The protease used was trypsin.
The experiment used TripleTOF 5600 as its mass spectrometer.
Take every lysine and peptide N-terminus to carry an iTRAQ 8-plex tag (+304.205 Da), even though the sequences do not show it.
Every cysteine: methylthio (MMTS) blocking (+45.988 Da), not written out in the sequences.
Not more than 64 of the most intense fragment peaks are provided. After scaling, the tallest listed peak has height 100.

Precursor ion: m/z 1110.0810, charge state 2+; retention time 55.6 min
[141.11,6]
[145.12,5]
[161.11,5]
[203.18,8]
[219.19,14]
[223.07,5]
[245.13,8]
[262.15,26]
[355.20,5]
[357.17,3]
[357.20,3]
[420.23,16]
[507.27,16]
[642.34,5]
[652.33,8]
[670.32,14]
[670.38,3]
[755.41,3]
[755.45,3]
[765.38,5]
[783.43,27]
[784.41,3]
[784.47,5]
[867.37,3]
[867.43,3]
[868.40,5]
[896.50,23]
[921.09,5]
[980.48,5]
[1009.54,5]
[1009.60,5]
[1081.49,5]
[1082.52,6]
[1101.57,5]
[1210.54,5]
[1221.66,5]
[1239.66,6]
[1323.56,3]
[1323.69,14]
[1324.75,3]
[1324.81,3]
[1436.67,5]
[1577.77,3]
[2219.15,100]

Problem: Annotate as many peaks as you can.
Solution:
b4 783.43
y2 262.15
b5 896.50
b1 420.23
b2 507.27
b3 670.32
y2-NH3 245.13
b3-H2O 652.33
b8 1239.66
a3 642.34
y8 980.48
b6 1009.60
y9 1081.49
parent-NH3^2 1101.57
y10 1210.54
b8-H2O 1221.66
y7 867.37

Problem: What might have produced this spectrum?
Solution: DSYLILETLPTEYDSR
Posterior probability: 90%
Competing matches: none in contention

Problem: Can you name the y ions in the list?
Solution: y2, y7, y8, y9 and y10.

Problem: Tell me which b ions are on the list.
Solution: b1, b2, b3, b4, b5, b6 and b8.

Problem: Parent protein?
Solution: 26S proteasome regulatory subunit 6A (PSMC3, P17980), residues 156 to 171.

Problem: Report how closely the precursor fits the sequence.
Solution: Since the calculated m/z is 1110.0729, the error works out to +7.3 ppm.